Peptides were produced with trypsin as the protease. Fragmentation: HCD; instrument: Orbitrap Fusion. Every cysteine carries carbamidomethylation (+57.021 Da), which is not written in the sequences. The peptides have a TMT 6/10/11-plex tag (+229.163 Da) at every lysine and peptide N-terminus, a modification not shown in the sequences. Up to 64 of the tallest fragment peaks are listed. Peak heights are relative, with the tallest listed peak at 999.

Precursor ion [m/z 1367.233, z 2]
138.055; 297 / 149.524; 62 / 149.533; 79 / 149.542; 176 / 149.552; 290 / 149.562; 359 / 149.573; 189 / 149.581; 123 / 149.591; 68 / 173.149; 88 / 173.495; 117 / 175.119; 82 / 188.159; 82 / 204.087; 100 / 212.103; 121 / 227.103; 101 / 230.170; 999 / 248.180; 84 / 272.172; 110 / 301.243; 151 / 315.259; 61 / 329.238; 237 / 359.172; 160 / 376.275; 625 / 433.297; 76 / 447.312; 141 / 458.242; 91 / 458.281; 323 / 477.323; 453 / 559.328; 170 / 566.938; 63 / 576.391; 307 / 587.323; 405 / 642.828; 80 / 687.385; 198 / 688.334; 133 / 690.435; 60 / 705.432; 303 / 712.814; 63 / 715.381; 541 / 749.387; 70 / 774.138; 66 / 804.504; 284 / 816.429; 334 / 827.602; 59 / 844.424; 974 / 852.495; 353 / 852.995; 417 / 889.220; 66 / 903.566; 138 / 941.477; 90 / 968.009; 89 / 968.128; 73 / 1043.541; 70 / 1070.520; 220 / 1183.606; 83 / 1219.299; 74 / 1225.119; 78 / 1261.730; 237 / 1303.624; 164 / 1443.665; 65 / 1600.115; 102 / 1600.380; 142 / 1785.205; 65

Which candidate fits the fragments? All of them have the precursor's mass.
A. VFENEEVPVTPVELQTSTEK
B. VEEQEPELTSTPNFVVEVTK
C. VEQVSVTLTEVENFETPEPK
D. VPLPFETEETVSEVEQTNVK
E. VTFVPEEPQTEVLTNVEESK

Candidate B. For the b and y ions, the match counts are 2 for A, 15 for B, 3 for C, 3 for D and 2 for E.

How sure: 0.99
Interpreted peaks:
376.275: y1
477.323: y2
576.391: y3
705.432: y4
804.504: y5
903.566: y6
1261.730: y9
329.238: b1
458.281: b2
587.323: b3
715.381: b4
844.424: b5
941.477: b6
1070.520: b7
1183.606: b8
301.243: a1
559.328: a3
687.385: a4
816.429: a5
212.103: internal PN
227.103: internal EP
359.172: internal PNF
458.242: internal PNFV
230.170: intact tag